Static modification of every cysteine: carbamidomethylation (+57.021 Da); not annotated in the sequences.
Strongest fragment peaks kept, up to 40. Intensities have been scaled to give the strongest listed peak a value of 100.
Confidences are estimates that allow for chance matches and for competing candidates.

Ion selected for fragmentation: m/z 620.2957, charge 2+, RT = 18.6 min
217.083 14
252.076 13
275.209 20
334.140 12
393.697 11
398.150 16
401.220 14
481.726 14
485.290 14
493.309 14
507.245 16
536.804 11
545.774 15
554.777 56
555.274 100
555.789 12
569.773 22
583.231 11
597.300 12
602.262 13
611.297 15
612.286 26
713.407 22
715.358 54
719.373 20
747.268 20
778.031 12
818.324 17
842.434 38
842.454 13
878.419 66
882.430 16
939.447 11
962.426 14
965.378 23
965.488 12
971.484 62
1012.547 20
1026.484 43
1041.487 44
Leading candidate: MHESFDAFKK [high]
Chemical formula: C56H82N14O16S
Calculated monoisotopic mass: 1238.5754 Da
Precursor error: +1.2 ppm
Explained intensity: 32%
Backbone bonds with an ion: 6 of 9
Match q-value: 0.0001
Neutral mass: 1238.577 Da
Annotated peaks:
275.21	y2
334.14	int(FDA)
398.15	b3
493.31	y4
545.77	y9-H2O(2+)
554.78	y9(2+)
611.30	precursor-H2O(2+)
747.27	b6
818.32	b7
842.43	y7
965.38	b8
971.48	y8

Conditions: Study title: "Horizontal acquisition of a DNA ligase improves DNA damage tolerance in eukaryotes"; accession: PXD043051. The origin of the sample is Adineta vaga. Recorded for this sample: material: whole animal soluble protein extract. Protease: trypsin. These spectra were measured on timsTOF Pro.